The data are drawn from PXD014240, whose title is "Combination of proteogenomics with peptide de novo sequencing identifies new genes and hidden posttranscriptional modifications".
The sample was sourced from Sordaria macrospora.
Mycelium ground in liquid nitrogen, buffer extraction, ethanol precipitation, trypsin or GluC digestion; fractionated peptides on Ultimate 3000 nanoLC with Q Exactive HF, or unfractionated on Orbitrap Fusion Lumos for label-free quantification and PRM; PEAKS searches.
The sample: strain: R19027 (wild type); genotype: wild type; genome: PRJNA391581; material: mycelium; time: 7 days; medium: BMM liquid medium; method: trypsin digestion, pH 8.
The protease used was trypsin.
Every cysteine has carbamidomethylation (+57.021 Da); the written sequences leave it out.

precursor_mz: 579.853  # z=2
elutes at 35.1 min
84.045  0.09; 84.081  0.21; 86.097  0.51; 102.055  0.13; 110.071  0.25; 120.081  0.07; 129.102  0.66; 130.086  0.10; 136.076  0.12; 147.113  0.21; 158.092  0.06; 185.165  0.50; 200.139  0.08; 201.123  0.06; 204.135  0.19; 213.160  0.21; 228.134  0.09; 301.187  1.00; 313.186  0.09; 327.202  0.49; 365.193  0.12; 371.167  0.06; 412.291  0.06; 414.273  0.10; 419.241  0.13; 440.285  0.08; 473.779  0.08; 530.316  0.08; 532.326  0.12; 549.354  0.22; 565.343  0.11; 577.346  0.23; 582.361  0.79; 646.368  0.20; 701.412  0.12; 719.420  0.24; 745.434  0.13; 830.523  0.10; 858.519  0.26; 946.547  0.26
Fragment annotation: y1 = 147.113 | y2 = 204.135 | y3 = 301.187 | y4 = 414.273 | y6 = 582.361 | y7 = 719.420 | y9 = 946.547 | y9++ = 473.779 | y10++ = 530.316 | b2 = 213.160 | b3 = 327.202 | b4 = 440.285 | b5 = 577.346 | b7 = 745.434 | b8 = 858.519 | y1-H2O = 129.102 | y1-NH3 = 130.086 | a2 = 185.165 | a4 = 412.291 | a5 = 549.354 | a8 = 830.523 | int(IN-CO) = 200.139 | int(IN) = 228.134 | int(NLH) = 365.193 | int(LHPA) = 419.241 | immonium K-NH3 = 84.081 | immonium L/I = 86.097 | immonium H = 110.071
Proposed peptides:
1. VINLHPALPGK, probability 99%
PTMs: none | Formula: C54H91N15O13 | Calculated mass: 1157.6921 Da | Source protein: Phosphoribosylglycinamide formyltransferase (SMACR_01524, A0A8S8ZE10) | Protein positions: 134-144 | Taxon: Sordaria macrospora | Measured neutral mass: 1157.691 Da | Residues the ladder does not order: P6-A7